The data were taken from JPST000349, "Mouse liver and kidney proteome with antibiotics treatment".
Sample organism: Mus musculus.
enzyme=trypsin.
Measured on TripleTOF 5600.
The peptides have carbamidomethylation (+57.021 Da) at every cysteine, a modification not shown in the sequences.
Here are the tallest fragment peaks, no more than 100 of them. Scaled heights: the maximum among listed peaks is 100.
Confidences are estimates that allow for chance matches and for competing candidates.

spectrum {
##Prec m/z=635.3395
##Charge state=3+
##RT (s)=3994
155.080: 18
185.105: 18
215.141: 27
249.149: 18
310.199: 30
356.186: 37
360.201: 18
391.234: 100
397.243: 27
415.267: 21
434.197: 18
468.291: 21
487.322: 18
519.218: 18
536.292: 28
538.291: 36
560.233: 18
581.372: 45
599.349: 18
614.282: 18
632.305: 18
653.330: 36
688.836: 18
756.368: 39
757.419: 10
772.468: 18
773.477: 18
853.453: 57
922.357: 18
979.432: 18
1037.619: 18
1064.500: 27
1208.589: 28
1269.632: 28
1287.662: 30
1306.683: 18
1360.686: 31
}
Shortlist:
1. TLISLAPGSPNPSMFPFK - good
Modified residues: none
Elemental formula: C89H138N20O24S
Calculated monoisotopic mass: 1902.9914 Da
Precursor mass error: +2.8 ppm
Explained intensity: 32%
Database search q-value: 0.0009
From protein: Kynurenine/alpha-aminoadipate aminotransferase, mitochondrial (Aadat, Q9WVM8)
Order not fixed by the main ion series: T1-L2, I3-L5, G8-P12, S13-F15, P16-K18
Fragment matches: 391.234 [y3], 756.368 [y6], 1208.589 [y11], 653.330 [y12^2], 688.836 [y13^2], 215.141 [b2], 397.243 [b4-H2O], 581.372 [b6-H2O]